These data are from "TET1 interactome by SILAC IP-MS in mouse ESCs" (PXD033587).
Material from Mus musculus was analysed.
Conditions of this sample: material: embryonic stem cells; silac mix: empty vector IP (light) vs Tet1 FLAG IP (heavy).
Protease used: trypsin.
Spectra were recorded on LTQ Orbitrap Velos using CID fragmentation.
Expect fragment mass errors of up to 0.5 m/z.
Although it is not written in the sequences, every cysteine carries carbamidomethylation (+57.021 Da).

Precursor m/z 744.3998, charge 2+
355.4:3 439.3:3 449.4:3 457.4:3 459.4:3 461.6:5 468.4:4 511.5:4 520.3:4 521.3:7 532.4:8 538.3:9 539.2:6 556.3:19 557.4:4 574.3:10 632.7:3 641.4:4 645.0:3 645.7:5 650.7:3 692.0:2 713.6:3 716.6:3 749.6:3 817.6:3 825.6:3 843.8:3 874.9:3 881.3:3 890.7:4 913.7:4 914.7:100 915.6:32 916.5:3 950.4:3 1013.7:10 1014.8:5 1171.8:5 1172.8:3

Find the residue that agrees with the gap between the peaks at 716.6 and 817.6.
The gap is 101.0, which matches threonine (T), residue mass 101.0.

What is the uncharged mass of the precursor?
Taking the proton mass 1.00728 off the m/z and then multiplying by 2 gives 1486.785 Da.

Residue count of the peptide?
14 residues in total.

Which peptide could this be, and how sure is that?
1. TSQGTVPTALAFER[Label:13C(6)15N(4)] (confidence 99%)

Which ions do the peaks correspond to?
914.7 y8
915.6 y8+i
556.3 b6-H2O
574.3 b6
1013.7 y9
532.4 y4
461.6 y3
1171.8 y11
645.7 y5
1014.8 y9+i
650.7 y12^2
716.6 y6
1172.8 y11+i
825.6 b9-H2O
817.6 y7
457.4 b5-H2O

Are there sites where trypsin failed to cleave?
Missed sites: 0.

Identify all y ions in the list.
y3, y4, y5, y6, y7, y8, y9, y11 and y12.